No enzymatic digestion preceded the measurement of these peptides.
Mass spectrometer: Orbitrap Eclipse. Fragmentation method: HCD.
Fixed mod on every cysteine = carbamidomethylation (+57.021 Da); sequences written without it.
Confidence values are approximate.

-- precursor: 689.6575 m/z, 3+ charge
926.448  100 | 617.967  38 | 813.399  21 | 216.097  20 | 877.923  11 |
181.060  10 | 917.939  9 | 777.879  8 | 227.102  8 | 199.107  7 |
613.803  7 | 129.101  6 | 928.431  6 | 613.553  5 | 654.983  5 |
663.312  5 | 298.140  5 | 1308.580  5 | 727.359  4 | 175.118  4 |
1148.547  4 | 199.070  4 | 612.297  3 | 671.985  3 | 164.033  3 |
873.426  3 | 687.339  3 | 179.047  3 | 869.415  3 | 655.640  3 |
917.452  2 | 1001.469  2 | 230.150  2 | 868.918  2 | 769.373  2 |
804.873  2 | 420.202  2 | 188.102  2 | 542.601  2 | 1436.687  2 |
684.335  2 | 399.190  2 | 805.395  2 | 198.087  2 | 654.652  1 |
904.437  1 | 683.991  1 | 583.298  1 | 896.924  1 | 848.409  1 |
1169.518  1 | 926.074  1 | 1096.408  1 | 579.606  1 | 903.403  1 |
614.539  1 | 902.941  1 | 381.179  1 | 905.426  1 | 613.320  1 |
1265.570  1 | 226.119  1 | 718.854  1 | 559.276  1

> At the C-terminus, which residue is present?
It is arginine (R).

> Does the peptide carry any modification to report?
None to report.

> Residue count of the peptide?
The peptide has 16 residues.

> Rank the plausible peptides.
SQPEATKCFQWQRNMR
Conf.: near certain, 99%

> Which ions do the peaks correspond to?
175.12 y1, 188.10 a2, 198.09 b2-H2O, 199.07 b2-NH3, 199.11 internal PE-CO, 216.10 b2, 226.12 internal QP, 227.10 internal PE, 230.15 internal TK, 298.14 internal PEA, 399.19 internal PEAT, 420.20 y3, 559.28 y4-NH3, 583.30 y8²⁺, 617.97 y14³⁺, 663.31 y9²⁺, 683.99 precursor-NH3³⁺, 687.34 y5-NH3, 718.85 y10-NH3²⁺, 727.36 y10²⁺, 769.37 y11-NH3²⁺, 777.88 y11²⁺, 804.87 y12-NH3²⁺, 813.40 y12²⁺, 868.92 y13-H2O²⁺, 869.42 y13-NH3²⁺, 873.43 y6-NH3, 877.92 y13²⁺, 917.45 y14-H2O²⁺, 917.94 y14-NH3²⁺, 926.45 y14²⁺, 1001.47 y7-NH3, 1148.55 y8-NH3, 1308.58 y9-NH3, 1436.69 y10-NH3